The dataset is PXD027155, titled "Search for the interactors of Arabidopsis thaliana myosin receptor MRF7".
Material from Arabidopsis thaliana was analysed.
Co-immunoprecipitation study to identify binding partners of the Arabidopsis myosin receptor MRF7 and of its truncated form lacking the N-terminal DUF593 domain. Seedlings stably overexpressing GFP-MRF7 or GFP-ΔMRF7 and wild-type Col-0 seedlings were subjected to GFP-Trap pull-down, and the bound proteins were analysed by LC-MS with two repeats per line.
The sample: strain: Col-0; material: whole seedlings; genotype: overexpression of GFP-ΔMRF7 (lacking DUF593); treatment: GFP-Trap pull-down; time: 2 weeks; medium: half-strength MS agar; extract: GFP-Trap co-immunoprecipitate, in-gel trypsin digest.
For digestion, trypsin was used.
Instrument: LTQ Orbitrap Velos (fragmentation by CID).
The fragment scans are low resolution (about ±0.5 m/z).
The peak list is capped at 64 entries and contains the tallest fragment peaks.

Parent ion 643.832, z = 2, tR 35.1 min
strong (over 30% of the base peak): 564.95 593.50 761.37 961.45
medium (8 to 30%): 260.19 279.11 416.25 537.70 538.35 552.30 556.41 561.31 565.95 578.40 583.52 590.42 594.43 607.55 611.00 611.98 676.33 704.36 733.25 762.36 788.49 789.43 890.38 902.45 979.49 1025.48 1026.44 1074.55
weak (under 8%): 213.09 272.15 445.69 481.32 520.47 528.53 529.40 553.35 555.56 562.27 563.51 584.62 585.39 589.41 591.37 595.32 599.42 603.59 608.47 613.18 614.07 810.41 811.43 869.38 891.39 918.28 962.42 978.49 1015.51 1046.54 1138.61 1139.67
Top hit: VLIAEGNC(pam)GSPR [90%]
Modifications: propionamide on C8
Calculated mass: 1285.6449 Da
Matched intensity: 30%
Backbone bonds with an ion: 8 of 11
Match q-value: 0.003
Order not shown by the fragments: V1-L2, G9-S10, P11-R12
Interpreted peaks: [(213.09, "b2"), (272.15, "y2"), (416.25, "y4"), (445.69, "y8++"), (481.32, "y9++"), (537.70, "y10++"), (583.52, "b6"), (590.42, "y5"), (591.37, "y5 isotope"), (704.36, "y6"), (761.37, "y7"), (762.36, "y7 isotope"), (890.38, "y8"), (891.39, "y8 isotope"), (961.45, "y9"), (962.42, "y9 isotope"), (1015.51, "b10"), (1074.55, "y10")]